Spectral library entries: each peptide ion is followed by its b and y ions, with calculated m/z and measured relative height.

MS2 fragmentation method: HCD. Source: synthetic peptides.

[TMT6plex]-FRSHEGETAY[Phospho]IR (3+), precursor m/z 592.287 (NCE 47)
175.119 100 y(1)
267.173 19 b(2)^2
288.203 15 y(2)
310.690 3 b(3)^2
377.239 18 b(1)
379.219 16 b(4)^2
443.740 13 b(5)^2
472.251 14 b(6)^2
531.233 14 y(3)
533.340 5 b(2)
536.772 50 b(7)^2
587.296 36 b(8)^2
602.270 25 y(4)
620.372 5 b(3)
622.815 20 b(9)^2
703.317 30 y(5)
757.431 2 b(4)
832.360 3 y(6)
889.382 30 y(7)
1018.424 5 y(8)
1072.537 2 b(7)

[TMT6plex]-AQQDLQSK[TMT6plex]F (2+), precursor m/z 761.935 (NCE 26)
301.207 35 b(1)
429.266 24 b(2)
523.344 13 y(2)
557.324 19 b(3)
610.376 31 y(3)
672.351 100 b(4)
679.396 99 b(8)^2
738.435 34 y(4)
785.435 19 b(5)
851.519 96 y(5)
913.494 32 b(6)
966.546 20 y(6)
1000.526 12 b(7)
1094.604 24 y(7)
1222.663 31 y(8)

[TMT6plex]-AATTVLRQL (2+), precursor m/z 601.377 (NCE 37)
132.102 18 y(1)
260.160 14 y(2)
301.207 45 b(1)
372.244 29 b(2)
416.262 10 y(3)
471.800 83 b(7)^2
473.292 24 b(3)
529.346 7 y(4)
535.830 9 b(8)^2
574.340 75 b(4)
628.414 5 y(5)
673.408 100 b(5)
729.462 9 y(6)
786.492 41 b(6)
830.509 20 y(7)
901.547 38 y(8)

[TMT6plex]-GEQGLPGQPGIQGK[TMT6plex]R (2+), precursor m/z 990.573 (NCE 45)
175.119 20 y(1)
287.192 24 b(1)
416.234 54 b(2)
492.811 3 y(7)^2
532.377 4 y(2)
544.293 56 b(3)
589.398 6 y(3)
601.314 100 b(4)
633.878 2 y(10)^2
714.398 32 b(5)
717.457 4 y(4)
830.541 4 y(5)
868.473 5 b(7)
887.562 2 y(6)
984.615 21 y(7)
996.531 8 b(8)
1112.674 3 y(8)
1169.695 4 y(9)
1266.748 27 y(10)
1436.854 5 y(12)

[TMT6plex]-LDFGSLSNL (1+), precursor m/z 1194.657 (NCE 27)
333.177 2 y(3)
343.254 30 b(1)
446.261 1 y(4)
458.281 100 b(2)
605.350 41 b(3)
662.371 31 b(4)
737.383 5 y(7)
749.403 53 b(5)
852.410 4 y(8)
862.487 82 b(6)
949.519 58 b(7)
1063.562 54 b(8)

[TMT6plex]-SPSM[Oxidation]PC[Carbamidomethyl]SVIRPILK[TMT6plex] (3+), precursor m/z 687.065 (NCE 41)
317.202 85 b(1)
350.252 4 y(4)^2
376.276 62 y(1)
414.255 2 b(2)
428.303 4 y(5)^2
484.845 5 y(6)^2
489.360 39 y(2)
501.287 26 b(3)
534.379 9 y(7)^2
577.895 12 y(8)^2
602.444 10 y(3)
648.322 22 b(4)
657.910 4 y(9)^2
699.497 100 y(4)
706.436 51 y(10)^2
855.598 4 y(5)
871.997 1 y(13)^2
968.682 4 y(6)
992.438 1 b(7)
1067.750 2 y(7)
1154.782 3 y(8)
1314.813 4 y(9)
1411.866 16 y(10)
1683.912 9 b(13)

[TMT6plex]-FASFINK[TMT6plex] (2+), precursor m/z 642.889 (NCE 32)
376.276 44 y(1)
377.239 76 b(1)
448.276 64 b(2)
490.319 73 y(2)
535.308 52 b(3)
603.403 53 y(3)
682.376 60 b(4)
750.471 38 y(4)
795.460 51 b(5)
837.503 74 y(5)
908.540 100 y(6)
909.503 50 b(6)

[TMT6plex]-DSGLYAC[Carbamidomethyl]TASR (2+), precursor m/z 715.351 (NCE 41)
175.119 58 y(1)
262.151 10 y(2)
333.188 13 y(3)
345.197 41 b(1)
432.229 13 b(2)
434.236 11 y(4)
471.229 3 y(8)^2
489.251 38 b(3)
594.266 8 y(5)
602.335 100 b(4)
665.304 13 y(6)
765.398 77 b(5)
828.367 14 y(7)
836.435 41 b(6)
941.451 6 y(8)
996.466 11 b(7)
998.472 11 y(9)
1085.504 60 y(10)
1097.513 4 b(8)
1168.551 2 b(9)
1255.583 8 b(10)